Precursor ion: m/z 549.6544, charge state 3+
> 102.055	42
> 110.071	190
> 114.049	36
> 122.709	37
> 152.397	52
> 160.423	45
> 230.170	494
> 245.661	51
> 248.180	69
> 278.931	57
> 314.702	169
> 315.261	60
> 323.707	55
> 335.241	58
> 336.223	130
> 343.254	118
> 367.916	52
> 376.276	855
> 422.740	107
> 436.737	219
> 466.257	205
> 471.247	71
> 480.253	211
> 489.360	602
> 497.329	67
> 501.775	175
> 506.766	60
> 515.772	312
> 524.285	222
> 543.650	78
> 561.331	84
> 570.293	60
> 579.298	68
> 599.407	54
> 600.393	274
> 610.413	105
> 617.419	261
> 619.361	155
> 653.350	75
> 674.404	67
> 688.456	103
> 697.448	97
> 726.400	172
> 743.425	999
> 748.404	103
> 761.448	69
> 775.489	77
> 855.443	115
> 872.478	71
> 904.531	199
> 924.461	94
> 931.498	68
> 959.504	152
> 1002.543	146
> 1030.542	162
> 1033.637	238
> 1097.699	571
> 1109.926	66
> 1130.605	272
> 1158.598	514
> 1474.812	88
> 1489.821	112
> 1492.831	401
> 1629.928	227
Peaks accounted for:
376.276  y1 +K(+229.16)
489.360  y2 +L
617.419  y3 +Q
688.456  y4 +A
775.489  y5 +S
904.531  y6 +E
314.702  b3++ +(+229.16)-RLE
743.425  b4 +D
436.737  b5++ +E
959.504  b6 +S
480.253  b6++
1030.542  b7 +A
515.772  b7++
1158.598  b8 +Q
599.407  y3-H2O
726.400  b4-NH3
855.443  b5-NH3
471.247  b6-H2O++
506.766  b7-H2O++
1002.543  a7
1130.605  a8
543.650  p-H2O+++
102.055  Imm-E
230.170  tag ion
Hits:
  (+229.16)-RLEDESAQLK(+229.16) (prob. 99%)
Calculated monoisotopic mass: 1645.9405 Da
Backbone bonds with an ion: 7 of 9
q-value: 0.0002
From protein: Rab GTPase-activating protein 1 (RABGAP1, A0A8I3NMR4)
Organism: Canis lupus
Measured neutral mass: 1645.941 Da

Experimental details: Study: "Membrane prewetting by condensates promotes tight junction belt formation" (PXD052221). Sample from Canis lupus familiaris. The sample: strain: MDCK-II. Digestion protease: trypsin. Measured on Orbitrap Fusion Lumos.